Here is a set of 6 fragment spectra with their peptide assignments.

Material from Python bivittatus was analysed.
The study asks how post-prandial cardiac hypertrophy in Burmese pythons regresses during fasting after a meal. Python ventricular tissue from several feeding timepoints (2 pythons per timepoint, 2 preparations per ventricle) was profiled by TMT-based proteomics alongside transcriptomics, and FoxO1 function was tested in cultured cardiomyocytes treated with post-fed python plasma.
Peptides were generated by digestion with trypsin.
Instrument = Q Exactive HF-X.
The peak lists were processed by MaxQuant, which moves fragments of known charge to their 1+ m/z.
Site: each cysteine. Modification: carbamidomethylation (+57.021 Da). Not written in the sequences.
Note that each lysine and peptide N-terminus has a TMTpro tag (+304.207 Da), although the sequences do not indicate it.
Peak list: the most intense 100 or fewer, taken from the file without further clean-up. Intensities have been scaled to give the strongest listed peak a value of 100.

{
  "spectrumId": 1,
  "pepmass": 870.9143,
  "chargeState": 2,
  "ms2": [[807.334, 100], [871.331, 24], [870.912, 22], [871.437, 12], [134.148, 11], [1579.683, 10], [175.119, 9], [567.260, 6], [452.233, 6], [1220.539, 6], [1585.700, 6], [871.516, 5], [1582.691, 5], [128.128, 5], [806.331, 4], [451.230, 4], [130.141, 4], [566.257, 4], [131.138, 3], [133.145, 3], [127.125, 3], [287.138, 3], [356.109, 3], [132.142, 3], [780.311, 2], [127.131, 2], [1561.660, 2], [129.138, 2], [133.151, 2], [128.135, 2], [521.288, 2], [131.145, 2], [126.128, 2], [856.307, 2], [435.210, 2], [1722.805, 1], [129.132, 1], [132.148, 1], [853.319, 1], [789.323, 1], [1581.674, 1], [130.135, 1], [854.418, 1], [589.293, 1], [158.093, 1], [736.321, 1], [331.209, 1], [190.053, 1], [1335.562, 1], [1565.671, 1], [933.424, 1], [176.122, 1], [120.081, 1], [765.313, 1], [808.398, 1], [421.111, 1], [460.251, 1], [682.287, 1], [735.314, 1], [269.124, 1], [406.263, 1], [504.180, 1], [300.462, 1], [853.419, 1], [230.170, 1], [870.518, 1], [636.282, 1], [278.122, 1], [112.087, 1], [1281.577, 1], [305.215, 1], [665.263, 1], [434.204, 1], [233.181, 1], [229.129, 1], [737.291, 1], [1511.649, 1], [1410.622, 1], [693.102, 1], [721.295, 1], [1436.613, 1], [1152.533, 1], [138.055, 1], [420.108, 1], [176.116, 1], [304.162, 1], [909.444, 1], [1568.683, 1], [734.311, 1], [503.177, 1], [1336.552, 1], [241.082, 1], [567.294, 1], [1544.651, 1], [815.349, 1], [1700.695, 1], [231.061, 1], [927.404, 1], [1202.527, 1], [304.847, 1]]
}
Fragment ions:
immonium R-17: 112.09
reporter ion: 126.13
reporter ion: 127.13
reporter ion: 127.13
reporter ion: 128.13
reporter ion: 128.14
reporter ion: 129.13
reporter ion: 129.14
reporter ion: 130.14
reporter ion: 130.14
reporter ion: 131.14
reporter ion: 131.15
reporter ion: 132.14
reporter ion: 132.15
reporter ion: 133.15
reporter ion: 133.15
reporter ion: 134.15
y1-17: 158.09
y1: 175.12
y1 isotope: 176.12
intact tag: 305.22
y3: 331.21
b1: 406.26
y4: 460.25
b2: 521.29
y5: 589.29
b5: 808.40
y7-17: 815.35
p^2: 870.91
b6: 909.44
y8: 933.42
b8: 1152.53
y11-18: 1202.53
y11: 1220.54
b9: 1281.58
y12: 1335.56
b10: 1410.62
Top candidate: TDGTETNEEEVGR
How sure: probable
Other possibilities: none close

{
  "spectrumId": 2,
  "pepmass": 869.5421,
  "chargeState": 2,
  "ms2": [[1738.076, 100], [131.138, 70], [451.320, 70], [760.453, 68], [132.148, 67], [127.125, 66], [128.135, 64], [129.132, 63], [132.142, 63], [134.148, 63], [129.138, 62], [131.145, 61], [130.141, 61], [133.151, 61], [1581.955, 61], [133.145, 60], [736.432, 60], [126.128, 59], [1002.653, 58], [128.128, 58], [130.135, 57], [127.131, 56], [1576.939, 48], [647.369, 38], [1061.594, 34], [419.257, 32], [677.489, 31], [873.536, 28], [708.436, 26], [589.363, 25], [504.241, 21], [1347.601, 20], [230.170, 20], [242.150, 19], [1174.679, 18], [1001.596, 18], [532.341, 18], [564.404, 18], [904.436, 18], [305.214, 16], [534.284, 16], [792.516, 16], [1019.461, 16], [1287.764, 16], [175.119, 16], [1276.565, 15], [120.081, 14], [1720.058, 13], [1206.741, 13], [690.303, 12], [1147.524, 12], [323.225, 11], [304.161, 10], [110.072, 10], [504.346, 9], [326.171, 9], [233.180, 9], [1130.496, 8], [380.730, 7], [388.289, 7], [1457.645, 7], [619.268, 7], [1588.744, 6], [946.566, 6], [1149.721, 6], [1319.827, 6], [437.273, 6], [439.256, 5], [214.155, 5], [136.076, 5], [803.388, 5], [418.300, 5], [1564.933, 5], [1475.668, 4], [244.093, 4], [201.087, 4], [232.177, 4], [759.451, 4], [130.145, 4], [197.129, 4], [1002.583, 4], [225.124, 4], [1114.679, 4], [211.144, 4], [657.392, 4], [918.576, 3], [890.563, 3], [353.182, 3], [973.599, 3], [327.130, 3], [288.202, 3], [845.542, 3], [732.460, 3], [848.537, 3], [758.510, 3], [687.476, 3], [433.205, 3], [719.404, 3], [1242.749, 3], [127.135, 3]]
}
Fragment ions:
immonium F: 120.08
reporter ion: 126.13
reporter ion: 127.13
reporter ion: 127.13
reporter ion: 127.14
reporter ion: 128.13
reporter ion: 128.14
reporter ion: 129.13
reporter ion: 129.14
reporter ion: 130.14
reporter ion: 130.14
reporter ion: 130.15
reporter ion: 131.14
reporter ion: 131.15
reporter ion: 132.14
reporter ion: 132.15
reporter ion: 133.15
reporter ion: 133.15
reporter ion: 134.15
intact tag: 305.21
int. PLD: 326.17
b1: 419.26
int. PLDL: 439.26
y1: 451.32
a2: 504.35
b2: 532.34
y2: 564.40
b3: 589.36
y3: 677.49
a4: 708.44
b4-17: 719.40
b4: 736.43
y4: 792.52
a6: 918.58
b6: 946.57
y6: 1002.65
b7: 1061.59
y7: 1149.72
b8: 1174.68
y8: 1206.74
b9: 1287.76
y9: 1319.83
p: 1738.08
Top candidate: NLGFPLDLIK
How sure: secure
Other possibilities: none close

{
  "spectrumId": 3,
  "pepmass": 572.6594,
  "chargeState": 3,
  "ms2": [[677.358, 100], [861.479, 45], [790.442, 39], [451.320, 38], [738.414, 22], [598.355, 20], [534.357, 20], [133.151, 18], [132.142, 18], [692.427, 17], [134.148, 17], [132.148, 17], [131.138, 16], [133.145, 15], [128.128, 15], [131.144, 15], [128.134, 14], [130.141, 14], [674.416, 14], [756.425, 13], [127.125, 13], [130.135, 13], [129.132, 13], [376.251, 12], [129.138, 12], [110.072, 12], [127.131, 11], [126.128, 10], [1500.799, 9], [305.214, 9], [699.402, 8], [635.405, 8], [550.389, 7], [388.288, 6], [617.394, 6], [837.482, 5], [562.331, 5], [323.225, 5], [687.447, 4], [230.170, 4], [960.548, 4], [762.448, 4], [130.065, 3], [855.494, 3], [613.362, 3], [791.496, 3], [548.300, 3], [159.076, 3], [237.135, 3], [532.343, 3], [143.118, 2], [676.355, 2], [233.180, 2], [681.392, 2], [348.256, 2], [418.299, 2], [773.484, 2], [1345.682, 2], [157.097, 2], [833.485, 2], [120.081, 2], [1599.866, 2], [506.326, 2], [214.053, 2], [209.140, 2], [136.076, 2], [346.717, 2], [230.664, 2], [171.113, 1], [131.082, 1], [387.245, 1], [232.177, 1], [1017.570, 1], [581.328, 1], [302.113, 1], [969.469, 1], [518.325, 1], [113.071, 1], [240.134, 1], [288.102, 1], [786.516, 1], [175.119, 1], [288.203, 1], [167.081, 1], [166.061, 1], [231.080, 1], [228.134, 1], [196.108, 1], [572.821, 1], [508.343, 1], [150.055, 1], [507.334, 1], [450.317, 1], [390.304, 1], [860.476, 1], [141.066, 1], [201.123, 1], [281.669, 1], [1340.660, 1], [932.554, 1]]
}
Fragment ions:
reporter ion: 126.13
reporter ion: 127.13
reporter ion: 127.13
reporter ion: 128.13
reporter ion: 128.13
reporter ion: 129.13
reporter ion: 129.14
reporter ion: 130.14
reporter ion: 130.14
int. GT-28: 131.08
reporter ion: 131.14
reporter ion: 131.14
reporter ion: 132.14
reporter ion: 132.15
reporter ion: 133.15
reporter ion: 133.15
reporter ion: 134.15
int. GT-18: 141.07
int. AV-28: 143.12
int. VG: 157.10
int. GT: 159.08
int. AV: 171.11
int. AVG: 228.13
int. WD: 302.11
intact tag: 305.21
a1: 348.26
b1: 376.25
y1: 451.32
y2-64: 534.36
b2: 562.33
y2-17: 581.33
y2: 598.36
y3-64: 635.41
b3: 677.36
y3-18: 681.39
y4-64: 692.43
y3: 699.40
y4-18: 738.41
y4: 756.43
a4: 762.45
b4: 790.44
y5-64: 791.50
a5: 833.49
y5-18: 837.48
y5: 855.49
b5: 861.48
a6: 932.55
b6: 960.55
b7: 1017.57
Top candidate: AWDIAVGTM[Oxidation]K
How sure: secure
Other possibilities: none close

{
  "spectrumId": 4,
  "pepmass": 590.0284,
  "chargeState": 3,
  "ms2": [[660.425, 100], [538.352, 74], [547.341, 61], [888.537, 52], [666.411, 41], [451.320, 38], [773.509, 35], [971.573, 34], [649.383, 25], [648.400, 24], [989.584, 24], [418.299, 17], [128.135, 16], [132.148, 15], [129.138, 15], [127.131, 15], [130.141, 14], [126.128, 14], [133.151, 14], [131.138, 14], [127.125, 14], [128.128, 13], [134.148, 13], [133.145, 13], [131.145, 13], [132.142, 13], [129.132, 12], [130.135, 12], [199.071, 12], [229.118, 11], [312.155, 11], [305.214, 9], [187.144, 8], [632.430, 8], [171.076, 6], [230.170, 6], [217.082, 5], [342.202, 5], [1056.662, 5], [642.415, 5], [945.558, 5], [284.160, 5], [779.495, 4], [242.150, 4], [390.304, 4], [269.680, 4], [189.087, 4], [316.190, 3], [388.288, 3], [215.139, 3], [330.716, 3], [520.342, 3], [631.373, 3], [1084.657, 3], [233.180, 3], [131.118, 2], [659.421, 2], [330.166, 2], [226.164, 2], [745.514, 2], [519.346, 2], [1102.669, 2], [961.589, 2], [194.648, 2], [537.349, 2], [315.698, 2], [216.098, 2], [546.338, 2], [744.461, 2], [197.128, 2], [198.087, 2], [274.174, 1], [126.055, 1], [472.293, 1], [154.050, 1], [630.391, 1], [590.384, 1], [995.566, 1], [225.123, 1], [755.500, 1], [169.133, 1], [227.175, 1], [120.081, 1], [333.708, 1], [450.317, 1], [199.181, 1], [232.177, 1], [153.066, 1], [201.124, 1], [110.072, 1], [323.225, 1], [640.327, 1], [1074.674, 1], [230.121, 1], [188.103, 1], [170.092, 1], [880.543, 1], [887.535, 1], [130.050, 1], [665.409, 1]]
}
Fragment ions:
reporter ion: 126.13
reporter ion: 127.13
reporter ion: 127.13
reporter ion: 128.13
reporter ion: 128.14
reporter ion: 129.13
reporter ion: 129.14
reporter ion: 130.14
reporter ion: 130.14
reporter ion: 131.14
reporter ion: 131.15
reporter ion: 132.14
reporter ion: 132.15
reporter ion: 133.15
reporter ion: 133.15
reporter ion: 134.15
int. TL-28: 187.14
int. QS-28: 188.10
int. DT-28: 189.09
int. TL-18: 197.13
int. QS-18: 198.09
int. DT-18: 199.07
int. IL-28: 199.18
int. LD-28: 201.12
int. TL: 215.14
int. QS: 216.10
int. DT: 217.08
y1^2: 226.16
int. IL: 227.18
int. LD: 229.12
int. LD isotope: 230.12
int. LQ: 242.15
y2^2: 269.68
intact tag: 305.21
int. LDT-18: 312.16
int. LDT: 330.17
y3^2: 333.71
int. ILD: 342.20
a1: 390.30
b1: 418.30
y1: 451.32
a2: 519.35
y2-18: 520.34
y2: 538.35
b2: 547.34
a3: 632.43
b3-18: 642.42
y3-18: 648.40
y3-17: 649.38
b3: 660.43
y3: 666.41
a4: 745.51
b4-18: 755.50
b4: 773.51
y4: 779.50
y5: 880.54
b5: 888.54
a6: 961.59
b6-18: 971.57
b6: 989.58
y6: 995.57
a7: 1074.67
b7-18: 1084.66
b7: 1102.67
Top candidate: IEILDTLQSK
How sure: secure
Other possibilities: none close

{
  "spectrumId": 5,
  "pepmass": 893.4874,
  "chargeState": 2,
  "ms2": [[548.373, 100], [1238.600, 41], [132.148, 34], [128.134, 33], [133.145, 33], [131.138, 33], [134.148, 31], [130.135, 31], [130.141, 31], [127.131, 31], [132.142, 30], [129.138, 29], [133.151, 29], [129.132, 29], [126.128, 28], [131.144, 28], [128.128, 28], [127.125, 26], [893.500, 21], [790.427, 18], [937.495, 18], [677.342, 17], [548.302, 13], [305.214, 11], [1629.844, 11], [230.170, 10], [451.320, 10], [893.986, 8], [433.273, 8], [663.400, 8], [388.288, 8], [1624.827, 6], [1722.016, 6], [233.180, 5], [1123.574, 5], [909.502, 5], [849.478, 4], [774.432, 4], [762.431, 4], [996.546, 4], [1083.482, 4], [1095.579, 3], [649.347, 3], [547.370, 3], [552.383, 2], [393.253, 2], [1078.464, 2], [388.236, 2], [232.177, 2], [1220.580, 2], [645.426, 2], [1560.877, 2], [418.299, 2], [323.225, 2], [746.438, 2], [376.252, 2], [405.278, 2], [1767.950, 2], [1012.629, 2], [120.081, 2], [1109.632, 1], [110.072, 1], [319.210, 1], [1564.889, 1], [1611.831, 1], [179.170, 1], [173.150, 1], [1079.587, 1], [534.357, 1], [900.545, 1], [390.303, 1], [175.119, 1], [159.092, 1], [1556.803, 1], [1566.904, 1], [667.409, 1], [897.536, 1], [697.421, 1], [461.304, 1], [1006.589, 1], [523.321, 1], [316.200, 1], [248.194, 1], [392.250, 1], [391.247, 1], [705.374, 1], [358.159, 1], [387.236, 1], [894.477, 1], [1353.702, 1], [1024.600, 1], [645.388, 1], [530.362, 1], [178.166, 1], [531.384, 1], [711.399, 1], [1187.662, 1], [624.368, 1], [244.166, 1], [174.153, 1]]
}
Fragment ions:
immonium F: 120.08
reporter ion: 126.13
reporter ion: 127.13
reporter ion: 127.13
reporter ion: 128.13
reporter ion: 128.13
reporter ion: 129.13
reporter ion: 129.14
reporter ion: 130.14
reporter ion: 130.14
reporter ion: 131.14
reporter ion: 131.14
reporter ion: 132.14
reporter ion: 132.15
reporter ion: 133.15
reporter ion: 133.15
reporter ion: 134.15
immonium W: 159.09
intact tag: 305.21
int. DEL: 358.16
a1: 405.28
b1: 433.27
y1: 451.32
y2-18: 530.36
b2: 548.30
y2: 548.37
y3-18: 645.39
a3: 649.35
y3: 663.40
b3: 677.34
a4: 762.43
b4: 790.43
y4: 849.48
a5: 909.50
b5: 937.50
y5: 996.55
a6: 1095.58
y6: 1109.63
b6: 1123.57
b7-18: 1220.58
b7: 1238.60
y8: 1353.70
Top candidate: QDELFWDPK
How sure: secure
Other possibilities: none close

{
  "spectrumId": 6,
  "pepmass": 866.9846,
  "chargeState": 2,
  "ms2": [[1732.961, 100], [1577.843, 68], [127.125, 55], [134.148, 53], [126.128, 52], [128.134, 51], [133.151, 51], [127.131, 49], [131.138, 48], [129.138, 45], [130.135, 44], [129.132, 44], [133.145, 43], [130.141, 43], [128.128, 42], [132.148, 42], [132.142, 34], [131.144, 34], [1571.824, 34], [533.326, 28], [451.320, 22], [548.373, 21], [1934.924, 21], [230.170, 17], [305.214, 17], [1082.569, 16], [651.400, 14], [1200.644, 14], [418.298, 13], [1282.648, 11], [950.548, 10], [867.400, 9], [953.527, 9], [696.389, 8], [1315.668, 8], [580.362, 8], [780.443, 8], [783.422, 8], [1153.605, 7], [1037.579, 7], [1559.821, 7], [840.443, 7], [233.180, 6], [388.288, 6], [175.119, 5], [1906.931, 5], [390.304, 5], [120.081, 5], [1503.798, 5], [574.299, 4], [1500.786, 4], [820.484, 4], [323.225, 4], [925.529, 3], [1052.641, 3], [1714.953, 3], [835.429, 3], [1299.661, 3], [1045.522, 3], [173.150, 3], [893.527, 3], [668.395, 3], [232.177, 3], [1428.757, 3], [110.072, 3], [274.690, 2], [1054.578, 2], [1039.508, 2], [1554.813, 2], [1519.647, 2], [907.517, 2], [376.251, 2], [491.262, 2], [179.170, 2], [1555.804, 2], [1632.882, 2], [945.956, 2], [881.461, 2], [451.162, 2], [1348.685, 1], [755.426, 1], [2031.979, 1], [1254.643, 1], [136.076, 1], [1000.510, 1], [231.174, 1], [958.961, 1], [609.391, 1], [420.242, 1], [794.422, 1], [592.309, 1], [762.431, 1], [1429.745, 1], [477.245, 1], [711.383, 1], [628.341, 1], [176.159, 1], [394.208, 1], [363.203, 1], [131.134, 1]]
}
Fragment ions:
reporter ion: 126.13
reporter ion: 127.13
reporter ion: 127.13
reporter ion: 128.13
reporter ion: 128.13
reporter ion: 129.13
reporter ion: 129.14
reporter ion: 130.14
reporter ion: 130.14
reporter ion: 131.13
reporter ion: 131.14
reporter ion: 131.14
reporter ion: 132.14
reporter ion: 132.15
reporter ion: 133.15
reporter ion: 133.15
reporter ion: 134.15
immonium Y: 136.08
intact tag: 305.21
a1: 390.30
b1: 418.30
y1: 451.32
b2: 533.33
y2: 580.36
y8-17^2: 592.31
y3: 651.40
a3: 668.40
b3: 696.39
a4: 755.43
y4-18: 762.43
y4: 780.44
b4: 783.42
b5: 840.44
y5: 893.53
a6: 925.53
y6: 950.55
b6: 953.53
y7: 1037.58
a7: 1054.58
b7: 1082.57
b8: 1153.61
y8: 1200.64
b9: 1282.65
y9: 1315.67
p: 1732.96
Top candidate: LDYSGLEAEK
How sure: secure
Other possibilities: none close